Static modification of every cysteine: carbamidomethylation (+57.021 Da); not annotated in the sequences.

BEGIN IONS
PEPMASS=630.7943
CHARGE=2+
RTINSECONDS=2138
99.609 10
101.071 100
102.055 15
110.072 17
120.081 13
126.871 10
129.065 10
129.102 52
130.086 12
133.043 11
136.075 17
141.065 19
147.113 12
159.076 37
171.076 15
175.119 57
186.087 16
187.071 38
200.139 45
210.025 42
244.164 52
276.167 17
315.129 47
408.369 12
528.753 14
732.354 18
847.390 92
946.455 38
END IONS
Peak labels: 175.119 -> y1 +R | 276.167 -> y2 +T | 732.354 -> y6 | 847.390 -> y7 +D | 946.455 -> y8 +V | 187.071 -> b2 +GE | 315.129 -> b3 +Q | 528.753 -> y9-H2O++ | 159.076 -> a2 | 101.071 -> imm. Q | 102.055 -> imm. E
Best match: GEQVDNNEVTR
Conf.: almost certain
Modified residues: none
Molecular formula: C49H81N17O22
Theoretical neutral mass: 1259.5742 Da
Precursor error: -0.1 ppm
Intensity explained: 57%
Cleavages seen: 6 of 10
Protein match: G protein-coupled receptor kinase (grk1b, Q49HN0)
Protein positions: 396-406
Neutral mass: 1259.574 Da
Order not fixed by the main ion series: G1-E2, N6-V9

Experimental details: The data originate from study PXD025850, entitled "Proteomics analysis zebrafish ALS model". The sample comes from Danio rerio. Recorded for this sample: material: whole larvae; time: 6 days post fertilization. Enzyme: trypsin. Run on Q Exactive.